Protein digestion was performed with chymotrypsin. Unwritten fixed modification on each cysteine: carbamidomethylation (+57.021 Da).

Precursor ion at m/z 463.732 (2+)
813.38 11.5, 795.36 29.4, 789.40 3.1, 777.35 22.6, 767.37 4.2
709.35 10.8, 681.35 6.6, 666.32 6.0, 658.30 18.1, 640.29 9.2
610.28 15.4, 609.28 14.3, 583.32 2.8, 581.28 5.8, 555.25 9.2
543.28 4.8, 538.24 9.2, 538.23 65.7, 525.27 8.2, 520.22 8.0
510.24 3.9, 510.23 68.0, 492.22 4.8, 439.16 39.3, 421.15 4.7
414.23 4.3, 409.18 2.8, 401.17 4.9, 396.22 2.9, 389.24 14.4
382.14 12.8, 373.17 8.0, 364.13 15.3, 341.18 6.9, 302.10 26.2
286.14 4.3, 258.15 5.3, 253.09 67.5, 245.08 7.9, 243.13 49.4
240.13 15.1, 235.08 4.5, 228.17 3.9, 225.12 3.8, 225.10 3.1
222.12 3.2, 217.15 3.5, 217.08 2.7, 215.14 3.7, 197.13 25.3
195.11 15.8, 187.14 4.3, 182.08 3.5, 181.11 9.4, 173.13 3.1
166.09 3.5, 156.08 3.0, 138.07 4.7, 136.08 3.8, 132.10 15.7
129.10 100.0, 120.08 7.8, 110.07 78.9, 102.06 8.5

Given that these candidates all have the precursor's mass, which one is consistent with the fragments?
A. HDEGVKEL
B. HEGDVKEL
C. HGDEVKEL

Pick A, HDEGVKEL. Count of matched b and y ions: 9 for A, 7 for B and 7 for C.

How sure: confident
Peak annotations: Imm-H (110.07), a5 (510.23), b2 (253.09), b5 (538.23), y2-H2O (243.13), b4 (439.16), b7 (795.36), internal DEG (302.10), b7-H2O (777.35), y1 (132.10), b3-H2O (364.13), internal KE-H2O (240.13), y3 (389.24), b3 (382.14), Imm-E (102.06), b5-H2O (520.22), internal DE (245.08), b6 (666.32), internal KE (258.15), internal DEGV (401.17), b4-H2O (421.15), b2-H2O (235.08), internal EGV (286.14), internal EGVK (414.23), a7 (767.37), internal VK (228.17), y7 (789.40), a2 (225.10), internal DE-CO (217.08)